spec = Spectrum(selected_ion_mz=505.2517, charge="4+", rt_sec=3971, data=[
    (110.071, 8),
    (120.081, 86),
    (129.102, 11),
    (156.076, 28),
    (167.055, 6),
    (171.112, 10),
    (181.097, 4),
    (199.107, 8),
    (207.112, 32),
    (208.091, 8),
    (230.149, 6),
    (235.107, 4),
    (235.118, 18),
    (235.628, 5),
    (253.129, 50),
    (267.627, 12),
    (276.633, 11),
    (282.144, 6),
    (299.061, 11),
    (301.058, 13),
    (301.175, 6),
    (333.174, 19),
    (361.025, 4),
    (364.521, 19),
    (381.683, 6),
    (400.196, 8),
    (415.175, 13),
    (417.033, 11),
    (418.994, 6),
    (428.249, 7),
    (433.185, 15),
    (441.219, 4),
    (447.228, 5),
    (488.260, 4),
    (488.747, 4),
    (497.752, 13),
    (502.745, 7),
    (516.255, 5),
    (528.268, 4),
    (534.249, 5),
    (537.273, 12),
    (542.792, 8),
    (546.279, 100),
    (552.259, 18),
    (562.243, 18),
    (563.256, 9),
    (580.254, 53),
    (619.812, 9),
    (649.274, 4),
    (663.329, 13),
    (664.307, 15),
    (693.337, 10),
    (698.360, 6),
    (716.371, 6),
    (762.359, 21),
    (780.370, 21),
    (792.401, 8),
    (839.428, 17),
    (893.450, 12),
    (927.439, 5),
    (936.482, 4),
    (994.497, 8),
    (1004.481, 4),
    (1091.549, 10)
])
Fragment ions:
| m/z | ion |
|---|---|
| 156.08 | y(1) |
| 253.13 | y(2) |
| 400.20 | y(3) |
| 563.26 | y(4) |
| 664.31 | y(5) |
| 792.40 | y(6) |
| 893.45 | y(7) |
| 447.23 | y(7)^2 |
| 994.50 | y(8) |
| 497.75 | y(8)^2 |
| 1091.55 | y(9) |
| 546.28 | y(9)^2 |
| 364.52 | y(9)^3 |
| 619.81 | y(10)^2 |
| 663.33 | y(11)^2 |
| 433.19 | b(3) |
| 580.25 | b(4) |
| 693.34 | b(5) |
| 780.37 | b(6) |
| 927.44 | b(7) |
| 235.12 | y(2)-18 |
| 488.75 | y(8)-18^2 |
| 537.27 | y(9)-18^2 |
| 415.18 | b(3)-18 |
| 208.09 | b(3)-18^2 |
| 516.26 | b(4)-64 |
| 562.24 | b(4)-18 |
| 716.37 | b(6)-64 |
| 762.36 | b(6)-18 |
| 381.68 | b(6)-18^2 |
| 552.26 | a(4) |
| 171.11 | PT-28 internal |
| 181.10 | PT-18 internal |
| 199.11 | PT internal |
| 207.11 | SF-28 internal |
| 230.15 | TK internal |
| 235.11 | SF internal |
| 428.25 | PTTK internal |
| 110.07 | imm(H) |
| 120.08 | imm(F) |
Matches:
* ERM[Oxidation]FLSFPTTKTYFPH	0.99
Modified residues: oxidation on M3 | Elemental formula: C95H136N22O25S | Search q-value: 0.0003 | Residues whose order the peaks leave open: E1-M3

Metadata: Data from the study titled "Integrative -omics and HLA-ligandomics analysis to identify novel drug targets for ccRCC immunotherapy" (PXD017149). This sample is of Homo sapiens origin. Sample details: material: tumor tissue; clinical group: clear cell renal cell carcinoma; extract: HLA class II peptides (Tü39 and L243 immunoprecipitation). The peptides were measured without protease digestion. For these measurements the instrument was LTQ Orbitrap and fragmentation was done by HCD.